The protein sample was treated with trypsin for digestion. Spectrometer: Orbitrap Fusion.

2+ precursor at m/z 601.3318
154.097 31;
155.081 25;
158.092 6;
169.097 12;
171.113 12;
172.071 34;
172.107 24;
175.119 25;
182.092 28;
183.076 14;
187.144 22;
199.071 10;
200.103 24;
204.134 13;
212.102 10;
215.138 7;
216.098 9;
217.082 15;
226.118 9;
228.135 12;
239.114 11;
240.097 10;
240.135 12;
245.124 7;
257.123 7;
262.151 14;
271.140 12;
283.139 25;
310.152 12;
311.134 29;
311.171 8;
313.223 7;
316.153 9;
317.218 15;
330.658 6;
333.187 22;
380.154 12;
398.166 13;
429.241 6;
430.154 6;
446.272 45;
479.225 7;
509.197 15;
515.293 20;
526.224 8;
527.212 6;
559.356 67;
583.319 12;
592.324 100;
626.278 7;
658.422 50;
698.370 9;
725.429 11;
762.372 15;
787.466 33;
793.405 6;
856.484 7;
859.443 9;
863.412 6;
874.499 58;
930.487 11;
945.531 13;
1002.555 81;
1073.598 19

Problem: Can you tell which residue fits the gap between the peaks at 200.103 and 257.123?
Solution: The interval measures 57.020 and matches glycine (G), residue mass 57.021.

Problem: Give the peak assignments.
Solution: y1-NH3 158.09, a2 172.11, y1 175.12, b2-H2O 182.09, b2-NH3 183.08, int(SE-H2O) 199.07, b2 200.10, int(GAS) 216.10, int(SE) 217.08, b3-H2O 239.11, b3-NH3 240.10, y2-NH3 245.12, b3 257.12, y2 262.15, b4-H2O 310.15, b4-NH3 311.13, y3 333.19, b5-NH3 398.17, y4-NH3 429.24, y4 446.27, b6-H2O 526.22, b6-NH3 527.21, y5 559.36, prec-H2O++ 592.32, b7-NH3 626.28, y6 658.42, y7 787.47, y8-H2O 856.48, y8 874.50, y9 945.53, y10 1002.56, y11 1073.60

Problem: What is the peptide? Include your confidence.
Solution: QAGASEVILASR - very high, 99%

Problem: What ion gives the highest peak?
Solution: The peak at m/z 592.324 is assigned to prec-H2O++, which represents the whole peptide after loss of water.

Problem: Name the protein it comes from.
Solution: Molybdopterin-guanine dinucleotide biosynthesis protein B (mobB, Q5LX90, Ruegeria pomeroyi), residues 56 to 67.

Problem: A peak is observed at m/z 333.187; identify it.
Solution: m/z: 333.187 | Ion: y3 | Description: the last 3 residues (ASR), charge 1+

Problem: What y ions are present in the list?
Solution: y1, y2, y3, y4, y5, y6, y7, y8, y9, y10 and y11.